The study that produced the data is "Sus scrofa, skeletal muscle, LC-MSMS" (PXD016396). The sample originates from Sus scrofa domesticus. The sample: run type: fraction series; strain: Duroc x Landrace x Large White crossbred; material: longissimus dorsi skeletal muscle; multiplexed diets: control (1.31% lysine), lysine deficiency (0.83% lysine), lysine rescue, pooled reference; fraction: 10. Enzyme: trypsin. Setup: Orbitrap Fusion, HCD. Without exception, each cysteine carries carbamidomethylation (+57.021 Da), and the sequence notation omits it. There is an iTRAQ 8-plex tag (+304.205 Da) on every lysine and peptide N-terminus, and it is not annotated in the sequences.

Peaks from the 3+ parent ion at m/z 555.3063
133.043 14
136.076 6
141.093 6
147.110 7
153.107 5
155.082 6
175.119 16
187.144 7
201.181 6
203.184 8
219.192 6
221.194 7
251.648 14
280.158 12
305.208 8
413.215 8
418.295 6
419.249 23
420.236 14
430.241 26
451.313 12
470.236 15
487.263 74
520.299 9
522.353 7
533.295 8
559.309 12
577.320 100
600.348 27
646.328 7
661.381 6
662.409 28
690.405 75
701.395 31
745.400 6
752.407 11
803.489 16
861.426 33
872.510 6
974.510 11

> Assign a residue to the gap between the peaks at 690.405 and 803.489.
The spacing of 113.084 matches leucine or isoleucine (L/I), whose residue mass is 113.084.

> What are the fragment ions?
175.119 (y1) | 430.241 (y4) | 487.263 (y5) | 600.348 (y6) | 701.395 (y7) | 861.426 (y8) | 974.510 (y9) | 520.299 (b2) | 577.320 (b3) | 690.405 (b4) | 803.489 (b5) | 413.215 (y4-NH3) | 470.236 (y5-NH3) | 559.309 (b3-H2O) | 155.082 (internal GP) | 133.043 (immonium C(cam))

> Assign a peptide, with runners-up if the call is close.
NTGIICTIGPASR (confident)

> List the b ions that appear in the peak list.
b2, b3, b4 and b5.

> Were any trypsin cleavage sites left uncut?
The peptide contains none.